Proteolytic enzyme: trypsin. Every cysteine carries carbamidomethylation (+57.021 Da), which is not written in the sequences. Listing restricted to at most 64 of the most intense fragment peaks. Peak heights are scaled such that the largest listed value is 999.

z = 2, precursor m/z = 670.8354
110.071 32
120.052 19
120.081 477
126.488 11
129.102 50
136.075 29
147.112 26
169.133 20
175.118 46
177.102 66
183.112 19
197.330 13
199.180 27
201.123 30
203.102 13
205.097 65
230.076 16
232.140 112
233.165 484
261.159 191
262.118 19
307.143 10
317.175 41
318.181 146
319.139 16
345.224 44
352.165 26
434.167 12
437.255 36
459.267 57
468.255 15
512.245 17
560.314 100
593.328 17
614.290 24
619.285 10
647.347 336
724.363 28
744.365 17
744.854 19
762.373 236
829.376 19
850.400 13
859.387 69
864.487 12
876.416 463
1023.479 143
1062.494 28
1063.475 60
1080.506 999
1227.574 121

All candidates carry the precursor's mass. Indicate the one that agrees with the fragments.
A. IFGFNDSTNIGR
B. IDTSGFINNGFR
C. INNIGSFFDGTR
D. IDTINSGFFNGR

The answer is IFGFNDSTNIGR, option A. b and y ions matched in the spectrum: 15 for A, 3 for B, 4 for C and 4 for D.

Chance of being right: 99%
Annotated peaks: imm. F 120.081 | y1 175.118 | FG-CO internal 177.102 | FG internal 205.097 | ND internal 230.076 | y2 232.140 | a2 233.165 | b2 261.159 | FN internal 262.118 | b3 318.181 | GFN internal 319.139 | y3 345.224 | FGF internal 352.165 | GFND internal 434.167 | y4 459.267 | y9++ 512.245 | y5 560.314 | y11++ 614.290 | y6 647.347 | y7-H2O 744.365 | y7 762.373 | y8-NH3 859.387 | y8 876.416 | y9 1023.479 | y10-H2O 1062.494 | y10-NH3 1063.475 | y10 1080.506 | y11 1227.574